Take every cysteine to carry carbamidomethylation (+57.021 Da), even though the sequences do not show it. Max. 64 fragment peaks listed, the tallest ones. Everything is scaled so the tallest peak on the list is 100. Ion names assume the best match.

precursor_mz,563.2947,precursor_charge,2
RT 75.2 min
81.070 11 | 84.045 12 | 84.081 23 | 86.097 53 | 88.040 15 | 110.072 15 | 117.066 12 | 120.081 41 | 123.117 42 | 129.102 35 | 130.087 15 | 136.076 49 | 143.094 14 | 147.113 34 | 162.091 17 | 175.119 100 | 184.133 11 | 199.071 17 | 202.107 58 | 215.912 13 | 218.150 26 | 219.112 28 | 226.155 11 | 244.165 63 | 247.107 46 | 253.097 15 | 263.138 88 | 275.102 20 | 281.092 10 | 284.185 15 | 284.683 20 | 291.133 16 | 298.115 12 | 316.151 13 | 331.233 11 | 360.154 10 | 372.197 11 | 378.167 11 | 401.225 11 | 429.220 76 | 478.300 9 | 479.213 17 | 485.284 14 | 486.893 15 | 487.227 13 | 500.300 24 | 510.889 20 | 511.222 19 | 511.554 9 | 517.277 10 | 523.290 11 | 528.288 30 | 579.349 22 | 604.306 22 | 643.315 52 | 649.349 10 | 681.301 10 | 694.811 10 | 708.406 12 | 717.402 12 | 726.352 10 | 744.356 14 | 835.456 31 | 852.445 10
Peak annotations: y1 at 147.11, y2 at 244.17, y5 at 649.35, y7 at 835.46, b2 at 291.13, b3 at 378.17, y1-18 at 129.10, y1-17 at 130.09, y2-18 at 226.16, b3-18 at 360.15, a2 at 263.14, int SVE at 316.15, int YSVE at 479.21, immonium E-18 at 84.05, immonium K-17 at 84.08, immonium L/I at 86.10, immonium Y at 136.08
Proposed peptide: (+26)-TYSVEYLPK - 80%
Observed mass: 1124.575 Da

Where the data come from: The sample comes from Mus musculus. Experimental condition: strain: C57BL/6; material: jejunum enterocytes. Protease for the digest: trypsin. Spectra were acquired by HCD fragmentation.